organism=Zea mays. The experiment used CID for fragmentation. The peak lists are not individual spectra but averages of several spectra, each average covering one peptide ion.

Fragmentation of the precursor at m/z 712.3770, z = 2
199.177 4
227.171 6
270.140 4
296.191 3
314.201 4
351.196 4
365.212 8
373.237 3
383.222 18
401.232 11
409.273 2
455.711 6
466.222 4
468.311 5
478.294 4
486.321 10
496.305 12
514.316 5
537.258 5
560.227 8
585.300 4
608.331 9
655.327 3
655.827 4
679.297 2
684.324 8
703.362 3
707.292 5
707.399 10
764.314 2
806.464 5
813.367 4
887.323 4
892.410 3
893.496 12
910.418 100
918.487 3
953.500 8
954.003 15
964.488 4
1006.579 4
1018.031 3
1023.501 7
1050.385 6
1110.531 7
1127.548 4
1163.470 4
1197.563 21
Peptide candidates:
#1 LLSSIPEFADFGK (prob. 0.99)
Mods: none | Matched intensity: 68%
Identified fragments:
- 351.196: y3
- 466.222: y4
- 537.258: y5
- 684.324: y6
- 813.367: y7
- 910.418: y8
- 455.711: y8 2+
- 1023.501: y9
- 1110.531: y10
- 1197.563: y11
- 655.827: y12 2+
- 227.171: b2
- 314.201: b3
- 401.232: b4
- 514.316: b5
- 892.410: y8-H2O
- 296.191: b3-H2O
- 383.222: b4-H2O
- 496.305: b5-H2O
- 199.177: a2
- 373.237: a4
- 486.321: a5
- 703.362: prec-H2O 2+
- 560.227: int(PEFAD)
- 707.292: int(PEFADF)